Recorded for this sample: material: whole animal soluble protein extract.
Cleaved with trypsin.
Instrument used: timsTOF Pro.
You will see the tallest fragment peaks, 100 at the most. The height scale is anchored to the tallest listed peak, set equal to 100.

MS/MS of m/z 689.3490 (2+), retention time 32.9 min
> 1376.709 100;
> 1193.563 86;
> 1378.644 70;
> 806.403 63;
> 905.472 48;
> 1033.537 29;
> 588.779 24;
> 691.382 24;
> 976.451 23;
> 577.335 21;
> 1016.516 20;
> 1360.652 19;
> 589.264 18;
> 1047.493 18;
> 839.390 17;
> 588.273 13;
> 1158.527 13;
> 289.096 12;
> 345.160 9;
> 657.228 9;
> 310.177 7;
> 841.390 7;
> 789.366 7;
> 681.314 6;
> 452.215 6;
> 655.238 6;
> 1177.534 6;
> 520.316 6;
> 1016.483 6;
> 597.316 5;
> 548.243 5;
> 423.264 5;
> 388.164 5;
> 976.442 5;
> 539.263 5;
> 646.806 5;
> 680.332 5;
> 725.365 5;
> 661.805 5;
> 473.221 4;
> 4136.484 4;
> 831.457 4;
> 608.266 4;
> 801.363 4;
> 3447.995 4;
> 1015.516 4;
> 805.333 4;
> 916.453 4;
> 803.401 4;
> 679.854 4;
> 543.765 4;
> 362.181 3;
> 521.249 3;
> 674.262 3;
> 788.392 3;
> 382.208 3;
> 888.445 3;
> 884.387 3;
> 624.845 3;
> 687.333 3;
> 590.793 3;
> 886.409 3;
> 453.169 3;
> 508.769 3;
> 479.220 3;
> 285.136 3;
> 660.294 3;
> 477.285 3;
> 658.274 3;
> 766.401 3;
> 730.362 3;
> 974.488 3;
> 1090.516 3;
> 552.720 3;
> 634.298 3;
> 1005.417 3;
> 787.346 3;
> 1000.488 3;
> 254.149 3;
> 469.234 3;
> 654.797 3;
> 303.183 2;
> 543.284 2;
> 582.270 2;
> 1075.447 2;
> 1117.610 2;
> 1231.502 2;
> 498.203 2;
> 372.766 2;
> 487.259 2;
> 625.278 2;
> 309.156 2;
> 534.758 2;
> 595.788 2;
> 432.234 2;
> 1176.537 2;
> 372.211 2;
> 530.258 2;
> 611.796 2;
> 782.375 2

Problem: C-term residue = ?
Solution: Lysine (K).

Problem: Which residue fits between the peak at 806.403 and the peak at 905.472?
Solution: A residue mass of 99.068, that of valine (V), matches the observed gap of 99.069.

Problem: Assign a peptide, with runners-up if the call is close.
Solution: AIC[Carbamidomethyl]QVDNGPIYK (confidence 99%)

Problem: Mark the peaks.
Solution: {"289.096": "int(C[Carbamidomethyl]Q)", "310.177": "y2", "345.160": "b3", "382.208": "int(NGPI)", "388.164": "int(C[Carbamidomethyl]QV)", "423.264": "y3", "473.221": "b4", "520.316": "y4", "577.335": "y5", "588.273": "y10-H2O++", "588.779": "y10-NH3++", "680.332": "precursor-H2O++", "691.382": "y6", "788.392": "y7-H2O", "789.366": "y7-NH3", "801.363": "b7", "806.403": "y7", "888.445": "y8-NH3", "905.472": "y8", "1015.516": "y9-H2O", "1016.516": "y9-NH3", "1033.537": "y9", "1176.537": "y10-NH3", "1193.563": "y10"}

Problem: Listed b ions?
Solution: b3, b4 and b7.

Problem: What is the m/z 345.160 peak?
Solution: The ion b3 accounts for m/z 345.160: the first 3 residues (AIC), charge 1+.

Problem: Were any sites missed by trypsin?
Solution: It has none.

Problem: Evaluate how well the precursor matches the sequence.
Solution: The calculated m/z comes out at 689.3452, for an error of +5.5 ppm.